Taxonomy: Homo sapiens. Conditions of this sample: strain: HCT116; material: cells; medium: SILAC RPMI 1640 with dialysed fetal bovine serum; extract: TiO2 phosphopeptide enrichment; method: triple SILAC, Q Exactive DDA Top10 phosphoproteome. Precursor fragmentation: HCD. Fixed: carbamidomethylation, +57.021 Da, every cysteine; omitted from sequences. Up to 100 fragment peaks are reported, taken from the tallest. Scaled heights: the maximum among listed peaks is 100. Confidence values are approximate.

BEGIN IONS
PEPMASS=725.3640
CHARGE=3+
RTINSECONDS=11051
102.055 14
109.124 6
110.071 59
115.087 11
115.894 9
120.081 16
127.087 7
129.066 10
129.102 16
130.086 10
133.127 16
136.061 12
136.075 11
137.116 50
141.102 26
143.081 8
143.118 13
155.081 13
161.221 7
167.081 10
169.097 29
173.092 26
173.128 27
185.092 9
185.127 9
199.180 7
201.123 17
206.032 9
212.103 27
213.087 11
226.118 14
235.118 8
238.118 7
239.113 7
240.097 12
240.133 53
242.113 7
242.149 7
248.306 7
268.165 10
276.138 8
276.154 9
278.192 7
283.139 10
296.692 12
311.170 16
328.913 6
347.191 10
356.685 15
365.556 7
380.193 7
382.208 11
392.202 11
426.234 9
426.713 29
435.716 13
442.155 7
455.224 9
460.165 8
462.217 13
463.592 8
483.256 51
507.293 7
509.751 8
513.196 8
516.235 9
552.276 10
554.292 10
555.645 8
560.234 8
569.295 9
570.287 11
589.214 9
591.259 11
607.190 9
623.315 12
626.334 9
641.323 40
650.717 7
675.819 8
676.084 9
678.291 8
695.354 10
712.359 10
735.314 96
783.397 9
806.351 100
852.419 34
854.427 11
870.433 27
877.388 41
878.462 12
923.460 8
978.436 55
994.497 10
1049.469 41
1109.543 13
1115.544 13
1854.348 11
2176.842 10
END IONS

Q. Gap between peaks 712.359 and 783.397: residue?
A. The residue mass of alanine (A) is 71.037, which matches the gap of 71.038.

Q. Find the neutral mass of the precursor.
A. That works out to 2173.070 Da: (m/z − 1.00728) × 3.

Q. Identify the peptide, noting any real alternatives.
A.
1. AAPAATGTAAAASLATAAGSEDAEK (99%)

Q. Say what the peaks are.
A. y2 = 276.154; y3 = 347.191; y4 = 462.217; y5 = 591.259; y6 = 678.291; y7 = 735.314; y8 = 806.351; y9 = 877.388; y10 = 978.436; y11 = 1049.469; b2 = 143.081; b3 = 240.133; b4 = 311.170; b5 = 382.208; b6 = 483.256; b8 = 641.323; b9 = 712.359; b10 = 783.397; b11 = 854.427; y1-H2O = 129.102; y1-NH3 = 130.086; y11-H2O++ = 516.235; b8-H2O = 623.315; b13-H2O = 994.497; a2 = 115.087; internal AG = 129.066; internal AP-CO = 141.102; internal AT-H2O = 155.081; internal AP = 169.097; internal AT = 173.092; internal SL-CO = 173.128; internal LA = 185.127; internal SL = 201.123; E immonium = 102.055